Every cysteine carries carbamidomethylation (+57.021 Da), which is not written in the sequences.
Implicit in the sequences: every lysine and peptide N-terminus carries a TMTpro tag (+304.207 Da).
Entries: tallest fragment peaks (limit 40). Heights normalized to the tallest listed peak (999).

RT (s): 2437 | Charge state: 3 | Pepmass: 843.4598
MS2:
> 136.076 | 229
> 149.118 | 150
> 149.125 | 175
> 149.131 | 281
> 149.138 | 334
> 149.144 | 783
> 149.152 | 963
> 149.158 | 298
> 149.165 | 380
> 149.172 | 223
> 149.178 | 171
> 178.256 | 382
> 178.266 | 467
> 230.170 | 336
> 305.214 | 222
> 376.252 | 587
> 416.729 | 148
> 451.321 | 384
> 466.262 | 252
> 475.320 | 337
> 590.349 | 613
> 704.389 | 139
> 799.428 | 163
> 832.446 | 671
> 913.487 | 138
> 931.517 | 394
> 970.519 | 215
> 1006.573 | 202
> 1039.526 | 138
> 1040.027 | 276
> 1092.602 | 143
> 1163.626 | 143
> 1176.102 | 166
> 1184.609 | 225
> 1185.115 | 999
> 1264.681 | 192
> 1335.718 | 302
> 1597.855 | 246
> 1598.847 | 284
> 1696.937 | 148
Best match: AVDNQVYVATASPARDDK (prob. 99%)
Modifications: only the fixed ones; Formula: C97[13C]14H180N26[15N]4O36; Calculated monoisotopic mass: 2527.3528 Da; Intensity explained: 44%; Taxon: Mus musculus; Precursor neutral mass: 2527.358 Da
Fragment annotation: 136.076 = imm(Y), 305.214 = tag ion, 376.252 = b(1), 451.321 = y(1), 475.320 = b(2), 590.349 = b(3), 704.389 = b(4), 799.428 = y(12)^2, 832.446 = b(5), 931.517 = b(6), 1039.526 = b(17)^2, 1040.027 = b(17)^2 isotope, 1092.602 = y(7), 1163.626 = y(8), 1264.681 = b(9), 1335.718 = y(10), 1597.855 = y(12), 1598.847 = y(12) isotope, 1696.937 = y(13)

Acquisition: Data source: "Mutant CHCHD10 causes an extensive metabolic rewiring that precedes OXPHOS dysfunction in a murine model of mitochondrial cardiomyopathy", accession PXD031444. The sample is from Mus musculus. The sample: material: heart. The protein sample was treated with trypsin for digestion. Instrument: Orbitrap Fusion Lumos; fragmentation: HCD.